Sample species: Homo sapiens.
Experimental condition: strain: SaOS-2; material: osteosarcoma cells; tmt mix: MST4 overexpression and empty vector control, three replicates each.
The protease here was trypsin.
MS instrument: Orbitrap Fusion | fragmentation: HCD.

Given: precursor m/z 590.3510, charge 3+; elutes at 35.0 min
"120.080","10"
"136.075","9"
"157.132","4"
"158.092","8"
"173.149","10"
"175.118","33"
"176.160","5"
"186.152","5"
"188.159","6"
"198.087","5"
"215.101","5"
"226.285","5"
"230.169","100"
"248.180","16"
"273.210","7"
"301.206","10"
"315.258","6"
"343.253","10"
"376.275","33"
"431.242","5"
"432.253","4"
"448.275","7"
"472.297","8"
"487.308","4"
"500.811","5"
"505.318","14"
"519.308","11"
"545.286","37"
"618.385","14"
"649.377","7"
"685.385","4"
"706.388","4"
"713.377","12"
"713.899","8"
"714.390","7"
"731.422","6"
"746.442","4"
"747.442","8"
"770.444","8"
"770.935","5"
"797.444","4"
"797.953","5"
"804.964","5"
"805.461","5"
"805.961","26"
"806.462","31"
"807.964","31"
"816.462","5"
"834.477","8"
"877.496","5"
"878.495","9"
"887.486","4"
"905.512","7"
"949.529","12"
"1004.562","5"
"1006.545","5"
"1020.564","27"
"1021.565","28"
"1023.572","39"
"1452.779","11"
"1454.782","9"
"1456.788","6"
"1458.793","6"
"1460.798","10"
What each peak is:
376.28 y1 +K(+229.16)
649.38 y7^2
713.90 y8^2 +E
343.25 b1 +(+229.16)-L
472.30 b2 +E
315.26 a1
120.08 F immonium
230.17 tag ion
Suggested sequence: (+229.16)-LEESSFNK(+229.16)K(+229.16) (probable, 90%)
PTMs: a TMT 6/10/11-plex tag on the N-terminus, a TMT 6/10/11-plex tag on K8 and a TMT 6/10/11-plex tag on K9 | Chemical formula: C71[13C]12H136N15[15N]3O23 | Calculated mass: 1768.0339 Da | Precursor mass error: -1.6 ppm | Explained intensity: 24% | Bond coverage: 3 of 8 | From protein: Ras GTPase-activating protein 2 (RASA2, Q15283) | Protein's organism: Homo sapiens